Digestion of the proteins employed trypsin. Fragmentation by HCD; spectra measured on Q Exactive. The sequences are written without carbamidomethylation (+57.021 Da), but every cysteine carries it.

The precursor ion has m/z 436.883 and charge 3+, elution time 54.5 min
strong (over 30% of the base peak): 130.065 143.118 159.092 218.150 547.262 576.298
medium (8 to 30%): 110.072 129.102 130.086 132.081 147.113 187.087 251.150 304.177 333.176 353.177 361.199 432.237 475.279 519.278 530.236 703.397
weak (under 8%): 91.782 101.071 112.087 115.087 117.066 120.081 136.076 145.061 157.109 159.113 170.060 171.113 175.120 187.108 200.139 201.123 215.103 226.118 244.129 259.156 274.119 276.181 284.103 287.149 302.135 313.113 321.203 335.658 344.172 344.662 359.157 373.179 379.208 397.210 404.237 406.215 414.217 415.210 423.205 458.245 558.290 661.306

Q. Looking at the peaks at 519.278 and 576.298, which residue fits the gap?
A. Gap: 57.020 | Match: glycine (G) | Residue mass: 57.021

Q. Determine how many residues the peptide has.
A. It contains 11 residues.

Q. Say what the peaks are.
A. 147.113 (y(1)); 218.150 (y(2)); 333.176 (y(3)); 519.278 (y(5)); 576.298 (y(6)); 304.177 (b(2)); 432.237 (b(3)); 547.262 (b(4)); 129.102 (y(1)-H2O); 130.086 (y(1)-NH3); 200.139 (y(2)-H2O); 201.123 (y(2)-NH3); 558.290 (y(6)-H2O); 373.179 (y(7)-NH3^2+); 287.149 (b(2)-NH3); 415.210 (b(3)-NH3); 530.236 (b(4)-NH3); 276.181 (a(2)); 404.237 (a(3)); 117.066 (GS-CO internal); 145.061 (GS internal); 159.113 (SV-CO internal); 187.108 (SV internal); 215.103 (VD internal); 226.118 (GSV-H2O internal); 244.129 (GSV internal); 302.135 (SVD internal); 359.157 (GSVD internal); 101.071 (imm Q); 112.087 (imm R-NH3); 120.081 (imm F); 159.092 (imm W)

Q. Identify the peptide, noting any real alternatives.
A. RFQDWGSVDAK
ID confidence: 0.99
Runners-up: -

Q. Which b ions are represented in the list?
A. b2, b3 and b4.

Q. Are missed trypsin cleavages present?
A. Uncut after R1; total 1.

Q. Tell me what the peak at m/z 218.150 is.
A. Assignment for m/z 218.150: y(2), i.e. the last 2 residues (AK), charge 1+.